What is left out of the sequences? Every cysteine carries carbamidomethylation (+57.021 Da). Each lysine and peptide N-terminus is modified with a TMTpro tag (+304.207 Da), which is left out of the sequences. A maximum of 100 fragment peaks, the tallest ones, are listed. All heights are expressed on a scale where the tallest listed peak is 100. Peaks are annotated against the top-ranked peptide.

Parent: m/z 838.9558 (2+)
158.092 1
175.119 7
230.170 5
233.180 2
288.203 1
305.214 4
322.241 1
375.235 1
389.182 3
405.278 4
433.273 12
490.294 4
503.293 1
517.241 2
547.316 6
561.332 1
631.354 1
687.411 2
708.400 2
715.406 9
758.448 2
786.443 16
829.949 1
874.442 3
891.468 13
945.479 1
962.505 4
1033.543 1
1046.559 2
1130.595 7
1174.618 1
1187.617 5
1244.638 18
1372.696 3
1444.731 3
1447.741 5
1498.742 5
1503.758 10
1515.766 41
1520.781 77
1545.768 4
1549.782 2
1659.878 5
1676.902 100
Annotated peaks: y1 (175.119) | y2 (288.203) | y3 (375.235) | y4 (503.293) | y5 (631.354) | y7 (891.468) | y8 (962.505) | y9 (1033.543) | y10 (1130.595) | y11 (1187.617) | y12 (1244.638) | b1 (433.273) | b2 (490.294) | b3 (547.316) | b5 (715.406) | b6 (786.443) | b8 (1046.559) | b9 (1174.618) | y1-NH3 (158.092) | y7-NH3 (874.442) | y8-NH3 (945.479) | a1 (405.278) | a5 (687.411) | a6 (758.448) | prec-H2O^2 (829.949) | prec (1676.902) | int(PYQ) (389.182) | int(PYQQ) (517.241) | cleaved tag (305.214)
Proposed peptide: QGGPAAPYQQSLR (confident, 99%)
Elemental formula: C67[13C]7H118N20[15N]2O22
Theoretical neutral mass: 1675.8967 Da
Mass error: +0.2 ppm
Intensity explained: 59%
Backbone bonds with an ion: 11 of 12
Organism: Python bivittatus
Neutral mass: 1675.897 Da
Order not fixed by the main ion series: P7-Y8

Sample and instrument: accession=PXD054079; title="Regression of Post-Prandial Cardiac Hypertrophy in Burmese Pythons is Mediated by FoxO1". Sample origin: Python bivittatus. Experimental condition: material: heart ventricle tissue; mixed: pooled feeding timepoints (TMT multiplex). Cleavage enzyme: trypsin. Data acquired on Q Exactive HF-X. Where isotope peaks gave a fragment's charge, it was converted to its singly charged m/z.